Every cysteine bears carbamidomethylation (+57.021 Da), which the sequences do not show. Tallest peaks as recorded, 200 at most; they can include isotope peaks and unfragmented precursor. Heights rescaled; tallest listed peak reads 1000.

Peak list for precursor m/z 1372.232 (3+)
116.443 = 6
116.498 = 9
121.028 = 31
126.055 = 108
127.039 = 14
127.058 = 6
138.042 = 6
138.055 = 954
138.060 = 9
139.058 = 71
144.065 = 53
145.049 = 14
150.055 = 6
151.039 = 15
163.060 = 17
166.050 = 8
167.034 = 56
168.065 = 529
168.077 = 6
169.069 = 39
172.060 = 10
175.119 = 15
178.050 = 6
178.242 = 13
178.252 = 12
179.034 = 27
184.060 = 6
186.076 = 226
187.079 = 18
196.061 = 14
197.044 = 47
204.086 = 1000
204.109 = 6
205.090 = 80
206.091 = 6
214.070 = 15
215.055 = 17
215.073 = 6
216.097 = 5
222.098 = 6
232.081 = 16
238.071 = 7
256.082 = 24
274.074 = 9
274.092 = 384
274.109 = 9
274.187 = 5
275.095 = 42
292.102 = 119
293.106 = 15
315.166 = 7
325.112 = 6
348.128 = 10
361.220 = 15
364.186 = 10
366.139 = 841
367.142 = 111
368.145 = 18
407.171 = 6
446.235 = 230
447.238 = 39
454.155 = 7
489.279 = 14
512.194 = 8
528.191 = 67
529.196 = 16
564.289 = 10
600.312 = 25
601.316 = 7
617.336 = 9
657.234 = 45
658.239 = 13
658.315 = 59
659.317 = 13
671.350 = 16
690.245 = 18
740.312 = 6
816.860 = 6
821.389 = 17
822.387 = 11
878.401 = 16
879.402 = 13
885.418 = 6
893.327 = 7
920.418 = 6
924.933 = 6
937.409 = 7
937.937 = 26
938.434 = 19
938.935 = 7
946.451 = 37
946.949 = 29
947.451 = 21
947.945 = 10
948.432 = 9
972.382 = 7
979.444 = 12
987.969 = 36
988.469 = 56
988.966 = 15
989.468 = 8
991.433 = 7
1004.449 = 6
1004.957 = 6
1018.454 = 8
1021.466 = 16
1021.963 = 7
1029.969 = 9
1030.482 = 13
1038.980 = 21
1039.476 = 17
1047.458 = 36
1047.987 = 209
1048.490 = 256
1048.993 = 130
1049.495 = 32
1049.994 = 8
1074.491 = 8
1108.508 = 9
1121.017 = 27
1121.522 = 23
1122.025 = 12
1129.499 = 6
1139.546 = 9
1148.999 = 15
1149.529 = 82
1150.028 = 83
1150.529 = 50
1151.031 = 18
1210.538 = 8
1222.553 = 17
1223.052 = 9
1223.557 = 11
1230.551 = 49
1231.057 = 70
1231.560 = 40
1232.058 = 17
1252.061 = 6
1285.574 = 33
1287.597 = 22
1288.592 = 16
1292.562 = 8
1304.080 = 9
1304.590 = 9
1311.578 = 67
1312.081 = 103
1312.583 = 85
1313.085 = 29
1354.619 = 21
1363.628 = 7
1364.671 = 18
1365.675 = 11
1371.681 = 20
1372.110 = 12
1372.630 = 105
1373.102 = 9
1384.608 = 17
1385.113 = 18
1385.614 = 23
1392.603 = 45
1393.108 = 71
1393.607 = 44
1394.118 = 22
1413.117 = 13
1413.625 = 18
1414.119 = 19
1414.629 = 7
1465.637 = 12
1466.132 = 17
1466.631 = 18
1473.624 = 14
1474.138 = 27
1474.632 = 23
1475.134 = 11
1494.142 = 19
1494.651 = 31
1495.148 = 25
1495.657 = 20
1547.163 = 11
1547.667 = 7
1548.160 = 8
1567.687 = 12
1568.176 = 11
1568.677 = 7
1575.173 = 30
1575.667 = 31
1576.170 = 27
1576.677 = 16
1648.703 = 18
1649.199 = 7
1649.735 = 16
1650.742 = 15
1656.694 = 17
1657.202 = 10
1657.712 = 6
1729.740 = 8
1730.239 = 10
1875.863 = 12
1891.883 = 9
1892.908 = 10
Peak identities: y1 +R at 175.12, y4 +PSS at 446.24, y6 +PD at 658.32, y8 +GY at 878.40, y9 +T at 979.44, b5 at 600.31, b6 +A at 671.35, HexNAc fragment oxonium at 138.06, HexNAc fragment oxonium at 144.07, HexNAc-2H2O oxonium at 168.07, HexNAc-H2O oxonium at 186.08, HexNAc oxonium at 204.09, NeuAc-H2O oxonium at 274.09, NeuAc oxonium at 292.10, HexHexNAc oxonium at 366.14, Hex2HexNAc oxonium at 528.19, HexHexNAcNeuAc oxonium at 657.23, Y0^2+ at 946.45, Y1^2+ at 1047.99, Y1+Fuc^2+ at 1121.02, Y2^2+ at 1149.53, Y2+Fuc^2+ at 1222.55, Y3^2+ at 1230.55, Y4^2+ at 1311.58, Y5^2+ at 1392.60, HexNAc fragment oxonium 13C at 139.06, HexNAc-2H2O oxonium 13C at 169.07, HexNAc-H2O oxonium 13C at 187.08, HexNAc oxonium 13C at 205.09, HexNAc oxonium 13C2 at 206.09, NeuAc-H2O oxonium 13C at 275.10, NeuAc oxonium 13C at 293.11, HexHexNAc oxonium 13C at 367.14, HexHexNAc oxonium 13C2 at 368.15, y4 13C at 447.24, Hex2HexNAc oxonium 13C at 529.20, b5 13C at 601.32, HexHexNAcNeuAc oxonium 13C at 658.24, y6 13C at 659.32, y8 13C at 879.40, Y0^2+ 13C at 946.95, Y0^2+ 13C2 at 947.45, Y0^2+ 13C3 at 947.95, Y1^2+ 13C at 1048.49, Y1^2+ 13C2 at 1048.99, Y1^2+ 13C3 at 1049.50, Y1+Fuc^2+ 13C at 1121.52, Y1+Fuc^2+ 13C2 at 1122.03, Y2^2+ 13C at 1150.03, Y2^2+ 13C2 at 1150.53, Y2^2+ 13C3 at 1151.03, Y2+Fuc^2+ 13C at 1223.05, Y2+Fuc^2+ 13C2 at 1223.56, Y3^2+ 13C at 1231.06, Y3^2+ 13C2 at 1231.56, Y3^2+ 13C3 at 1232.06, Y4^2+ 13C at 1312.08, Y4^2+ 13C2 at 1312.58, Y4^2+ 13C3 at 1313.09, Y5^2+ 13C at 1393.11, Y5^2+ 13C2 at 1393.61, Y5^2+ 13C3 at 1394.12
Proposed sequence: TVYVHAN[Glycan:HexNAc4Hex6Fuc1NeuAc1]QTGYPDPSSR at M+1 0.90
Modified residues: an N-glycan of composition HexNAc4Hex6Fuc1NeuAc1 on N7
Share of listed intensity explained: 76%
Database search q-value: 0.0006
Species: Homo sapiens

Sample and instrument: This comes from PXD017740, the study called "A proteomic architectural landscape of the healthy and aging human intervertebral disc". Organism(s): Homo sapiens. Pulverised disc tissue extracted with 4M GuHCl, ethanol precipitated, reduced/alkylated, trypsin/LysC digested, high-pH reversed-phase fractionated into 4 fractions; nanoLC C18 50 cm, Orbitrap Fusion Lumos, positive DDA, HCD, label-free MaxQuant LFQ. Recorded for this sample: material: intervertebral disc; extract: 4M guanidine hydrochloride extract, tryptic peptides; fraction: high pH reversed-phase fraction 2. The enzyme used for digestion was trypsin. MS instrument: Orbitrap Fusion Lumos | fragmentation: HCD.